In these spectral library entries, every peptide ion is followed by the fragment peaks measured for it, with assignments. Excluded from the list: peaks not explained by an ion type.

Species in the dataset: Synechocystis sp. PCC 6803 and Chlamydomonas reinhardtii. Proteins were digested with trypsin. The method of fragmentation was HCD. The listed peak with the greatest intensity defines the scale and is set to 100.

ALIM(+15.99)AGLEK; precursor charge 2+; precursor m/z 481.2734
129.102 20 y1-H2O
157.133 100 a2
185.128 40 b2
219.080 12 int(M(+15.99)A)
276.155 25 y2
389.183 19 int(IM(+15.99)AG)
446.259 15 y4
517.297 44 y5
600.334 29 y6-CH4SO
664.329 70 y6
713.417 39 y7-CH4SO
777.419 32 y7
Estimated confidence: very strong

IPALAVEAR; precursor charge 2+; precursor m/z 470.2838
141.102 38 int(PA-CO)
169.097 46 int(PA)
175.118 19 y1
211.142 14 b2
246.155 19 y2
282.180 30 b3
413.742 40 y8 2+
545.302 58 y5
658.385 72 y6
729.423 100 y7
826.472 38 y8
Estimated confidence: very strong

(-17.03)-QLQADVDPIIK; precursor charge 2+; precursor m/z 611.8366
147.113 34 y1
197.128 69 a2
211.144 25 int(PI)
225.123 20 b2
242.150 25 int(LQ)
260.196 16 y2
353.182 100 b3
470.333 68 y4
585.361 26 y5
684.427 20 y6
799.456 53 y7
870.490 44 y8
Estimated confidence: very strong

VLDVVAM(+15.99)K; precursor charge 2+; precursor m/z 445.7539
147.112 26 y1
185.164 100 a2
187.107 12 int(DV-CO)
213.159 19 b2
215.102 15 int(DV)
294.147 14 y2
314.172 15 int(DVV)
328.188 14 b3
365.185 26 y3
464.254 22 y4
499.324 12 y5-CH4SO
614.348 64 y6-CH4SO
678.347 42 y6
727.432 37 y7-CH4SO
791.429 32 y7
Estimated confidence: very strong